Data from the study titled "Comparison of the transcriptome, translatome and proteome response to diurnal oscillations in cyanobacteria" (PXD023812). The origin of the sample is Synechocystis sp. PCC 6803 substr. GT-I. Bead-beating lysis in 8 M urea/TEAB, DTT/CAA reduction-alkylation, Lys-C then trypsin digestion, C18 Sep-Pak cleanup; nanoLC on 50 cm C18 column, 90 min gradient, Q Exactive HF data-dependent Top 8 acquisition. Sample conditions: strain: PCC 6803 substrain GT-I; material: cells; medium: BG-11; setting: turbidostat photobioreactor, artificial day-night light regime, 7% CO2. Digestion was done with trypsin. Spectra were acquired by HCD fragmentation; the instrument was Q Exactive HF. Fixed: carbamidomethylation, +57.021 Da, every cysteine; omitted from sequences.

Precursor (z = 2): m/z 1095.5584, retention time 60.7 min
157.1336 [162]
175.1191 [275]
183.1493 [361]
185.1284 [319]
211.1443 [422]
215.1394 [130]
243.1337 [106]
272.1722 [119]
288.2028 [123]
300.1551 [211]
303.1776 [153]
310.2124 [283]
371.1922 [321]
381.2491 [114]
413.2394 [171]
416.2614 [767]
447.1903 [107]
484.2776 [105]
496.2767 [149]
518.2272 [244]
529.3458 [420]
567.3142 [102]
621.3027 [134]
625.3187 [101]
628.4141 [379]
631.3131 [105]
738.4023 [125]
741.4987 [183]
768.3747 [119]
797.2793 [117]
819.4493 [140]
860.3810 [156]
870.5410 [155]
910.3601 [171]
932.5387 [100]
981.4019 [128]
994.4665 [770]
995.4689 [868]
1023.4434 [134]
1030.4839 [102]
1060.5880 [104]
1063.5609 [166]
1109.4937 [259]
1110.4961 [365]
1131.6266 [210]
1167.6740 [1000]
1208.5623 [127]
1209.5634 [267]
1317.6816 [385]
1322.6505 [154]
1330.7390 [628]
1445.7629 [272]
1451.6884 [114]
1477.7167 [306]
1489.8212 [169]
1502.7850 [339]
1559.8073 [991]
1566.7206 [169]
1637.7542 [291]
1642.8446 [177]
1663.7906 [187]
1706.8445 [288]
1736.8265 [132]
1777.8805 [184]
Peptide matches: {"IALDAM[+15.9949]GGDYAPEEIVIGAIR": 0.98}
Modifications: oxidation on M6
Formula: C96H156N24O32S
Calculated monoisotopic mass: 2189.1038 Da
Backbone bonds with an ion: 15 of 20
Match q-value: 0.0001
Protein: Phosphate acyltransferase (plsX, P73950)
Taxon: Synechocystis sp.
Measured neutral mass: 2189.102 Da
Order not fixed by the main ion series: I1-A2, L3-D4, A11-E13, G18-A19
Marked peaks: 175.1191 [y1]; 288.2028 [y2]; 416.2614 [y4]; 529.3458 [y5]; 628.4141 [y6]; 741.4987 [y7]; 870.5410 [y8]; 1167.6740 [y11]; 1330.7390 [y12]; 1445.7629 [y13]; 1502.7850 [y14]; 1559.8073 [y15]; 1706.8445 [y16]; 1777.8805 [y17]; 185.1284 [b2]; 413.2394 [b4]; 484.2776 [b5]; 631.3131 [b6]; 860.3810 [b9]; 1023.4434 [b10]; 1642.8446 [y16-64]; 567.3142 [b6-64]; 1030.4839 [b11-64]; 157.1336 [a2]; 1063.5609 [prec-64^2]; 215.1394 [int EI-28]; 243.1337 [int EI]; 300.1551 [int ALD]; 371.1922 [int ALDA]; 447.1903 [int LDAM[+15.9949]]